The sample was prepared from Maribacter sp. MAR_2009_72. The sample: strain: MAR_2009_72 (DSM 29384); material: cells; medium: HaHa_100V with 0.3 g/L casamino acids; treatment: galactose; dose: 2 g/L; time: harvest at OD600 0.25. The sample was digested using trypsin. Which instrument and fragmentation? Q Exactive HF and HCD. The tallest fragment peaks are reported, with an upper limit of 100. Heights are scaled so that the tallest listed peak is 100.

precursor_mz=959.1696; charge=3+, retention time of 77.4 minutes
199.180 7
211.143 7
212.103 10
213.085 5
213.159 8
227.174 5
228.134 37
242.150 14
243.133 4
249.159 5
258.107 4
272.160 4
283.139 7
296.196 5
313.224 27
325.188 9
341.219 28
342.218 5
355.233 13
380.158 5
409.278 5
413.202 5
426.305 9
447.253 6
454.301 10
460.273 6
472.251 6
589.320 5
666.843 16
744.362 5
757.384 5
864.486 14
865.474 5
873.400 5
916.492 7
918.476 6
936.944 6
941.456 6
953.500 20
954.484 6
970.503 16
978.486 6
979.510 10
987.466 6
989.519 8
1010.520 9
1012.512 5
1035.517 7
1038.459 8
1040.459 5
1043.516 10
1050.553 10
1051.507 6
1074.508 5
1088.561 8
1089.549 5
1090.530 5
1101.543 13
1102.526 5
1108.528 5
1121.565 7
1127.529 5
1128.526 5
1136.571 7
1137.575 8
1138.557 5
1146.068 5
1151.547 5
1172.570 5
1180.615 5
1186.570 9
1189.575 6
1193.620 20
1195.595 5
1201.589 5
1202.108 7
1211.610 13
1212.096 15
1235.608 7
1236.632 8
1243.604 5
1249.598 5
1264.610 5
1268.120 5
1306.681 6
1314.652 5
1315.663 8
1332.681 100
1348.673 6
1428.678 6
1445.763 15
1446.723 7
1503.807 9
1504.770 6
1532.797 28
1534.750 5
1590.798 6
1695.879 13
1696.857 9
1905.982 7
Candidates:
* VGALIMDGVNPLYSLPNAADFKEGLE[+14.0157]K | 0.90
Mods: methylation on E26 | Chemical formula: C130H207N31O40S | Theoretical neutral mass: 2874.4837 Da | Intensity explained: 58% | Bonds covered: 19 of 26 | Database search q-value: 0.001
Ions assigned: 199.180 int. LI-CO | 211.143 int. PL | 212.103 int. NP | 227.174 int. LI | 228.134 b3 | 242.150 int. GAL | 258.107 int. AAD | 272.160 y2-H2O | 283.139 int. PNA | 313.224 a4 | 325.188 int. NPL | 341.219 b4 | 355.233 int. GALI | 426.305 a5 | 454.301 b5 | 460.273 y4 | 589.320 y5 | 666.843 y12++ | 757.384 b8 | 864.486 y7 | 953.500 y17++ | 970.503 b10 | 979.510 y8 | 1010.520 y18++ | 1050.553 y9 | 1088.561 y20++ | 1121.565 y10 | 1137.575 y21-NH3++ | 1146.068 y21++ | 1211.610 y22++ | 1235.608 y11 | 1268.120 y23++ | 1314.652 y12-H2O | 1315.663 y12-NH3 | 1332.681 y12 | 1445.763 y13 | 1532.797 y14 | 1695.879 y15 | 1905.982 y17